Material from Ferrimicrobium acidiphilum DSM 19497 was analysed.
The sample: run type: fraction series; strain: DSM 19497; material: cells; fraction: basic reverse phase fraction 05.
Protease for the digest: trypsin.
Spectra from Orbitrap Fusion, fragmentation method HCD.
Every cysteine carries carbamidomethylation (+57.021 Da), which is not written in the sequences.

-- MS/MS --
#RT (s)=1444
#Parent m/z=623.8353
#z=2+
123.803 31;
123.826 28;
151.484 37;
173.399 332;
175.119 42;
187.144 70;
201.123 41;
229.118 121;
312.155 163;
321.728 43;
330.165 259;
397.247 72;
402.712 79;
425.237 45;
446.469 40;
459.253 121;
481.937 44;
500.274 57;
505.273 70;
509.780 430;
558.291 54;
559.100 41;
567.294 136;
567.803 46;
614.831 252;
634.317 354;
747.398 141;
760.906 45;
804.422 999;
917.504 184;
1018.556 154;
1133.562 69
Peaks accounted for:
175.119 y1
505.273 y4
634.317 y5
747.398 y6
804.422 y7
402.712 y7²⁺
917.504 y8
459.253 y8²⁺
1018.556 y9
509.780 y9²⁺
1133.562 y10
567.294 y10²⁺
229.118 b2
330.165 b3
500.274 b5
558.291 y10-H2O²⁺
312.155 b3-H2O
425.237 b4-H2O
201.123 a2
614.831 prec-H2O²⁺
Interpretation: LDTLGIEDSKR - secure
Chemical formula: C52H91N15O20
Calculated monoisotopic mass: 1245.6565 Da
Matched intensity: 82%
Protein match: Polyribonucleotide nucleotidyltransferase (pnp, A0A0D8FYI0)
Residues: 386-396
Order not shown by the fragments: D8-K10